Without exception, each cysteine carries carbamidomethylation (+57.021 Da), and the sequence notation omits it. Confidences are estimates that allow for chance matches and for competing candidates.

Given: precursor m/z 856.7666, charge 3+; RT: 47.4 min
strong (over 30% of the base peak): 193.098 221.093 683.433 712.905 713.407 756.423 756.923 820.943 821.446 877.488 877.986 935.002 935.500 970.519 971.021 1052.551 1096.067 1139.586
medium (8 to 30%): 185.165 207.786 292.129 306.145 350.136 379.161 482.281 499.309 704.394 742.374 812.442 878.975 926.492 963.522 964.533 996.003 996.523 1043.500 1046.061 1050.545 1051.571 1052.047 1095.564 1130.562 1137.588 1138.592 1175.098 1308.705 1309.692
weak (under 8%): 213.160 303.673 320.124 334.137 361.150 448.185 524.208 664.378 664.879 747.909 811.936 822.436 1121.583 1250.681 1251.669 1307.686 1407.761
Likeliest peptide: GYASSYADLESPPFATLDALPARR
Estimated confidence: 0.99
Could also be: -
Modified residues: none | Calculated mass: 2567.2656 Da | Error: +4.8 ppm | Share of listed intensity explained: 71% | Neutral mass: 2567.278 Da | Stretches of unproven order: G1-Y2, P13-D18, A19-L20, P21-R24
Fragment matches: 193.098 is a2, 221.093 is b2, 292.129 is b3, 350.136 is YAD internal, 361.150 is b4-H2O, 379.161 is b4, 448.185 is b5-H2O, 482.281 is y4-NH3, 499.309 is y4, 664.378 is y12^2+, 664.879 is y12^2+ isotope, 683.433 is y6, 704.394 is y13-NH3^2+, 712.905 is y13^2+, 713.407 is y13^2+ isotope, 747.909 is y14-NH3^2+, 756.423 is y14^2+, 756.923 is y14^2+ isotope, 811.936 is y15-H2O^2+, 820.943 is y15^2+, 821.446 is y15^2+ isotope, 877.488 is y16^2+, 877.986 is y16^2+ isotope, 926.492 is y17-NH3^2+, 935.002 is y17^2+, 935.500 is y17^2+ isotope, 970.519 is y18^2+, 971.021 is y18^2+ isotope, 1052.047 is y19^2+, 1095.564 is y20^2+, 1096.067 is y20^2+ isotope, 1130.562 is y21-NH3^2+, 1407.761 is y13-NH3

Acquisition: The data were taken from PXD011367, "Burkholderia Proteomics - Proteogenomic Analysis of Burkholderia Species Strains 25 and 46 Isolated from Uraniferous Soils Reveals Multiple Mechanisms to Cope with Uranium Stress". Sample: Burkholderia sp. H5.7(2011). Experimental condition: strain: SRS-46; genome: SAMN08567954; material: cells; treatment: untreated (no uranium); dose: 0 µM uranium; time: 1 day; medium: 4 M medium with 0.04% yeast extract. The proteins underwent trypsin digestion. Instrument | Q Exactive.